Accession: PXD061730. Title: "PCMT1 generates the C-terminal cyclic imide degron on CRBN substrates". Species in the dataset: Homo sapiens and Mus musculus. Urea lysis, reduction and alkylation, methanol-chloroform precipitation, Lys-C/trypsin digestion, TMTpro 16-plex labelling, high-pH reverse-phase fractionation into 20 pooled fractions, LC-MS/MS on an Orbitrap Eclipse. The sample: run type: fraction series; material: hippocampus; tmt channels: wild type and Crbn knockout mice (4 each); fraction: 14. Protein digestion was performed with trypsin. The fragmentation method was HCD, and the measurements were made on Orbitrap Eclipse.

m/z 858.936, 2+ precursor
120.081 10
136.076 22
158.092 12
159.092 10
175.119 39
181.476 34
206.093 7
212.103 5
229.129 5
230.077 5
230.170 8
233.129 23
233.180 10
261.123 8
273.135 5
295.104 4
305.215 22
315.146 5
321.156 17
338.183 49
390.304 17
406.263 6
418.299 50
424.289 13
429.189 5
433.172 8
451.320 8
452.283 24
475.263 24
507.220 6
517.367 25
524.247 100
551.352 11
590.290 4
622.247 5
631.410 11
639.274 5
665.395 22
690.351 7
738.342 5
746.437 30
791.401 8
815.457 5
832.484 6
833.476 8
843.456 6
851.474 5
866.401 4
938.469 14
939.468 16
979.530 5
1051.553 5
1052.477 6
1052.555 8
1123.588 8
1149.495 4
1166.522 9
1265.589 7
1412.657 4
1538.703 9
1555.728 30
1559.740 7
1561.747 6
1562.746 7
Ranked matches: {"(tmtpro)-FVNWQVDGEYR": "firm, 99%"}
PTMs: a TMTpro tag on the N-terminus | Formula: C73[13C]7H114N18[15N]2O22 | Calculated mass: 1715.8592 Da | Share of listed intensity explained: 48% | Backbone bonds with an ion: 9 of 10 | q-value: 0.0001
Ions assigned:
Imm-F: 120.081
Imm-Y: 136.076
y1-NH3+: 158.092
Imm-W: 159.092
y1+: 175.119
whole tag: 305.215
int(WQ): 315.146
y2-NH3+: 321.156
y2+: 338.183
a1+: 424.289
int(NWQ): 429.189
b1+: 452.283
y4-NH3+: 507.220
y4+: 524.247
b2+: 551.352
y5-NH3+: 622.247
y5+: 639.274
b3+: 665.395
y6+: 738.342
b4+: 851.474
y7+: 866.401
b5+: 979.530
y8+: 1052.477
y9-NH3+: 1149.495
y9+: 1166.522
y10+: 1265.589